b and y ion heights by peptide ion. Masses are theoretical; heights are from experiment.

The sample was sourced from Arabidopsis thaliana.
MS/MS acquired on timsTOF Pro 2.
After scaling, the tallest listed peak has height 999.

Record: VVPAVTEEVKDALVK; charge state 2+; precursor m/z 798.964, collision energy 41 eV
peak 367.234 I=999 "b_4"
peak 567.350 I=795 "b_6"
peak 673.424 I=470 "y_6"
peak 825.435 I=518 "b_8"
peak 1131.626 I=915 "y_10"
peak 1301.731 I=349 "y_12"
peak 1398.784 I=831 "y_13"

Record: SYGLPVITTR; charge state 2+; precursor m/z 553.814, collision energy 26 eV
peak 251.103 I=450 "b_2"
peak 308.124 I=417 "b_3"
peak 377.214 I=304 "y_3"
peak 421.208 I=289 "b_4"
peak 589.367 I=370 "y_5"
peak 686.420 I=999 "y_6"
peak 856.525 I=176 "y_8"

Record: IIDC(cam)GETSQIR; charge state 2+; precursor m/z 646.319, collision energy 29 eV
peak 227.175 I=999 "b_2"
peak 416.262 I=731 "y_3"
peak 503.294 I=447 "y_4"
peak 559.254 I=593 "b_5"
peak 604.341 I=422 "y_5"
peak 688.297 I=975 "b_6"
peak 733.384 I=723 "y_6"
peak 790.405 I=487 "y_7"
peak 876.377 I=422 "b_8"
peak 950.436 I=357 "y_8"
peak 1065.463 I=325 "y_9"

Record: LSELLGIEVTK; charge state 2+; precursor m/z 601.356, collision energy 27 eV
peak 330.166 I=609 "b_3"
peak 443.250 I=494 "b_4"
peak 476.271 I=434 "y_4"
peak 589.356 I=472 "y_5"
peak 613.356 I=428 "b_6"
peak 646.377 I=999 "y_6"
peak 759.461 I=653 "y_7"
peak 855.482 I=533 "b_8"
peak 872.545 I=560 "y_8"
peak 1001.588 I=373 "y_9"
peak 1088.620 I=467 "y_10"

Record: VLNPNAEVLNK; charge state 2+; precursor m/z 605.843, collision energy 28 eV
peak 327.203 I=606 "b_3"
peak 374.240 I=590 "y_3"
peak 673.388 I=321 "y_6"
peak 787.431 I=295 "y_7"
peak 837.446 I=518 "b_8"
peak 884.484 I=999 "y_8"
peak 950.531 I=248 "b_9"
peak 998.527 I=347 "y_9"
peak 1111.611 I=569 "y_10"

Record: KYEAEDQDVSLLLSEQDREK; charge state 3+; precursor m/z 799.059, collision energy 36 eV
peak 432.257 I=320 "y_3"
peak 583.254 I=999 "b_10²⁺"
peak 615.838 I=952 "y_10²⁺"
peak 675.342 I=793 "y_5"
peak 708.888 I=653 "y_12²⁺"
peak 736.315 I=846 "b_6"
peak 887.945 I=853 "y_15²⁺"
peak 891.417 I=480 "y_7"
peak 979.400 I=406 "b_8"
peak 987.984 I=706 "y_17²⁺"
peak 1004.501 I=659 "y_8"
peak 1052.506 I=946 "y_18²⁺"
peak 1134.037 I=353 "y_19²⁺"
peak 1165.501 I=340 "b_10"
peak 1278.585 I=539 "b_11"
peak 1317.701 I=140 "y_11"
peak 1391.669 I=486 "b_12"

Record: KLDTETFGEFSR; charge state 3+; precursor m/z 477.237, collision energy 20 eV
peak 371.680 I=999 "y_6²⁺"
peak 409.219 I=774 "y_3"
peak 538.262 I=366 "y_4"
peak 587.304 I=841 "b_5"
peak 595.283 I=333 "y_5"
peak 688.351 I=649 "b_6"
peak 835.420 I=516 "b_7"
peak 843.400 I=824 "y_7"
peak 892.441 I=433 "b_8"
peak 1021.484 I=275 "b_9"

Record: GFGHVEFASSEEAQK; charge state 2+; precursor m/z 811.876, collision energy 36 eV
peak 399.178 I=999 "b_4"
peak 498.246 I=455 "b_5"
peak 627.289 I=185 "b_6"
peak 774.357 I=305 "b_7"
peak 778.358 I=676 "y_7"
peak 845.394 I=652 "b_8"
peak 932.426 I=622 "b_9"
peak 1125.506 I=443 "y_10"
peak 1277.543 I=126 "b_12"
peak 1418.655 I=490 "y_13"

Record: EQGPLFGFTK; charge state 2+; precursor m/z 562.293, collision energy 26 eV
peak 315.130 I=698 "b_3"
peak 395.229 I=963 "y_3"
peak 452.250 I=337 "y_4"
peak 599.319 I=999 "y_5"
peak 712.403 I=915 "y_6"
peak 809.456 I=746 "y_7"
peak 866.477 I=770 "y_8"

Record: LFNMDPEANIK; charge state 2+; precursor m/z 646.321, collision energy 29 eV
peak 374.240 I=999 "y_3"
peak 375.203 I=597 "b_3"
peak 445.277 I=597 "y_4"
peak 671.372 I=943 "y_6"
peak 786.399 I=347 "y_7"
peak 917.440 I=465 "y_8"
peak 1031.483 I=389 "y_9"
peak 1178.551 I=597 "y_10"

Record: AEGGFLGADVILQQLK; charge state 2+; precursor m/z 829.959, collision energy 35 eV
peak 575.282 I=591 "b_6"
peak 629.398 I=374 "y_5"
peak 703.341 I=669 "b_8"
peak 742.482 I=860 "y_6"
peak 917.436 I=704 "b_10"
peak 1030.520 I=278 "b_11"
peak 1084.636 I=999 "y_10"
peak 1197.720 I=469 "y_11"
peak 1458.832 I=712 "y_14"

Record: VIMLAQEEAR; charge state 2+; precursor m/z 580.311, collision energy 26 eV
peak 344.200 I=630 "b_3"
peak 375.199 I=755 "y_3"
peak 504.241 I=732 "y_4"
peak 632.300 I=999 "y_5"
peak 703.337 I=590 "y_6"
peak 785.423 I=534 "b_7"
peak 816.421 I=687 "y_7"
peak 947.461 I=233 "y_8"

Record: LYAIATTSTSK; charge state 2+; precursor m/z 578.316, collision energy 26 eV
peak 277.155 I=999 "b_2"
peak 348.192 I=433 "b_3"
peak 461.276 I=572 "b_4"
peak 523.272 I=417 "y_5"
peak 624.320 I=675 "y_6"
peak 695.357 I=860 "y_7"
peak 808.441 I=216 "y_8"
peak 879.478 I=577 "y_9"
peak 1042.542 I=515 "y_10"